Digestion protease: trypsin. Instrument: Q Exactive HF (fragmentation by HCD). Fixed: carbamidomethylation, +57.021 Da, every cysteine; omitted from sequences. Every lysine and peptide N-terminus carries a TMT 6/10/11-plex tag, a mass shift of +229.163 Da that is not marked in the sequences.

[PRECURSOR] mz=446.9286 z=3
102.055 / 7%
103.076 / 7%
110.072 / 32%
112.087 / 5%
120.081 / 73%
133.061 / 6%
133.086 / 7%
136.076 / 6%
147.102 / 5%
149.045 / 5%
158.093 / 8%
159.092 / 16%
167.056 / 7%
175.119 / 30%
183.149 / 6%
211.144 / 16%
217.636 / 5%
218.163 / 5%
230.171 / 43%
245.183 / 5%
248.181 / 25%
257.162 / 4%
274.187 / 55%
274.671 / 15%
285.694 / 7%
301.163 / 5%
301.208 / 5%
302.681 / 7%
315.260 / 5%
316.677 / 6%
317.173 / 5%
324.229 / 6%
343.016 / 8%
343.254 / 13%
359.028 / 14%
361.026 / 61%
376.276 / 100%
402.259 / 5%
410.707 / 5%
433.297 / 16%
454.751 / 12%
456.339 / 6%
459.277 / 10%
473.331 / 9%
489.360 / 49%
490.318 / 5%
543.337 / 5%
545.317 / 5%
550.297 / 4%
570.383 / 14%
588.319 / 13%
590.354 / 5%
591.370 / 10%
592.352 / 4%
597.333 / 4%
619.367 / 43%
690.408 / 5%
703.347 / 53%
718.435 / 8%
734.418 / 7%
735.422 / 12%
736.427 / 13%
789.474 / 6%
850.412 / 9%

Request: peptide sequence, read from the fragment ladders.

Precursor: m/z 446.9286; charge: 3+; neutral mass: 1337.764 Da.

The b series is read from the N-terminus and starts from a proton (1.007):
b1 301.208: +300.201 = A with the terminal +229.16
b2 402.259: +101.051 = T
b3 459.277: +57.018 = G
b4 588.319: +129.042 = E
b5 703.347: +115.028 = D
b6 850.412: +147.065 = F
What remains between the final b ion and the whole peptide (MH+, less water)? 470.35 = a mass that would fit K(+229.16) + L/I

These steps get as far as ATGEDF<470.35>, leaving the gaps open.

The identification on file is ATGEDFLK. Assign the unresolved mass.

- LK(tmt): calculated 470.342, observed 470.35
The peptide's calculated mass is 1337.760 Da.

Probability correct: 99%
Explained peaks:
imm(E) 102.055
imm(F) 120.081
cleaved tag 230.171
y2 2+ 245.183
b1 301.208
y1 376.276
b2 402.259
b3 459.277
y2 489.360
b4 588.319
b5 703.347
b6 850.412